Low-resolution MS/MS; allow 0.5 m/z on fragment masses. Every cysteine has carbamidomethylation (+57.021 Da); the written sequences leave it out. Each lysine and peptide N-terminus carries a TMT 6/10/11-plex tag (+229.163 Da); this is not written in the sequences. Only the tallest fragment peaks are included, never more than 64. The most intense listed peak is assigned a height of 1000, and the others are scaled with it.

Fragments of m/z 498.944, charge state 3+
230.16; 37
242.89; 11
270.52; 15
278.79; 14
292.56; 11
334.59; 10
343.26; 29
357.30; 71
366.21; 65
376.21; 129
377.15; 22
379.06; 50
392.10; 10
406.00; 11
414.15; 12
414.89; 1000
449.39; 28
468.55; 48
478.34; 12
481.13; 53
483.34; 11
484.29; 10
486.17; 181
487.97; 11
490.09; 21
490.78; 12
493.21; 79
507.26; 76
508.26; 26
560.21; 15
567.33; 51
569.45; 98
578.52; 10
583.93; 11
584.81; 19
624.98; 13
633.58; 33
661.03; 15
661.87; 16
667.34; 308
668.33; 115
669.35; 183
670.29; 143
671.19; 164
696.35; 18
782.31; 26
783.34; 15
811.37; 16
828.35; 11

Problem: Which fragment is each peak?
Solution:
y1	376.21
y2	507.26
y3	667.34
y4	782.31
b4++	357.30
b5++	414.89
b3-NH3	567.33
b6-NH3++ or b6-H2O++	486.17
precursor-H2O+++	493.21
y1 iso1	377.15
y2 iso1	508.26
y3 iso1	668.33
y4 iso1	783.34

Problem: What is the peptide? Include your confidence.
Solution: RVVEDCMK, 99%

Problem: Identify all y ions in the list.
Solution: y1, y2, y3 and y4.

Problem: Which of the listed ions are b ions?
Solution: b4 and b5.